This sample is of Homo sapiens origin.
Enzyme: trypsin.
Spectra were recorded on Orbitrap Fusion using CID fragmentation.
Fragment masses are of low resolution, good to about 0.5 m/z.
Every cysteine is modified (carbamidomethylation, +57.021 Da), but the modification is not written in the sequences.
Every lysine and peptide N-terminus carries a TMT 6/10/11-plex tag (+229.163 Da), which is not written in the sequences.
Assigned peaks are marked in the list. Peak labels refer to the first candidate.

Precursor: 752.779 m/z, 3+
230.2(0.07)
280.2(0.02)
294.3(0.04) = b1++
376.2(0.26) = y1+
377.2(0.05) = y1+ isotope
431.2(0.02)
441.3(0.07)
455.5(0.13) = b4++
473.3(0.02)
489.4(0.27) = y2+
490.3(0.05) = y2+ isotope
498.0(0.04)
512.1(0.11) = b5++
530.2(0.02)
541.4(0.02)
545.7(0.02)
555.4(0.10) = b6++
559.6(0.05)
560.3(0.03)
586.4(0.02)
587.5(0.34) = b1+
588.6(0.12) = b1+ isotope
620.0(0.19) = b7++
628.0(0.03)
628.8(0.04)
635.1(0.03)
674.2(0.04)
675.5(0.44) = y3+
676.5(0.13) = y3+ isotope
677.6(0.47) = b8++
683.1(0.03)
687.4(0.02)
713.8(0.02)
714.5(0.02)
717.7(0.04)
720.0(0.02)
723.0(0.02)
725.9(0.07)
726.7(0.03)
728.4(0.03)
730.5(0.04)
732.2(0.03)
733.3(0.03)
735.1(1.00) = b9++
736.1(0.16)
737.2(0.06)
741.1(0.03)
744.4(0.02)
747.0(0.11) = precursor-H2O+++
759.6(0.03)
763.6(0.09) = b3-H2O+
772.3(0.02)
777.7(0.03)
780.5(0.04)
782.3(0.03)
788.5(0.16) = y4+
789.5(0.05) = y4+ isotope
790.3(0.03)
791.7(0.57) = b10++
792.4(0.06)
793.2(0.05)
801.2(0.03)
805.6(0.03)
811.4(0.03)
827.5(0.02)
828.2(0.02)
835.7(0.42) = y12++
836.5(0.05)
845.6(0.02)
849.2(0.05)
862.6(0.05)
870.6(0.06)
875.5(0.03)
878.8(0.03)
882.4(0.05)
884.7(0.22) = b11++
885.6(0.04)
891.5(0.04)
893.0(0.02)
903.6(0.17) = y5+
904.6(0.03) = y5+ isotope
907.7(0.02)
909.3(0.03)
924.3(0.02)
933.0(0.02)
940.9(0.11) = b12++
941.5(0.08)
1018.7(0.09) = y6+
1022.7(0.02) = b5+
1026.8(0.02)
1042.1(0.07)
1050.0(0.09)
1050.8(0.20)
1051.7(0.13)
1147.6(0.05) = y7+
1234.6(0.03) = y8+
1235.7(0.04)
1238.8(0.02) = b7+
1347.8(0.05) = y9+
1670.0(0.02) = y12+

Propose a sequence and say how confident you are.
KPPQLSEDDIWLK
Probability correct: 99%

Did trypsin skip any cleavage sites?
Missed sites: 0.

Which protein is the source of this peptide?
PALM2-AKAP2 fusion protein (PALM2AKAP2, Q9Y2D5), residues 195 to 207.

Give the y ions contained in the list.
y1, y2, y3, y4, y5, y6, y7, y8, y9 and y12.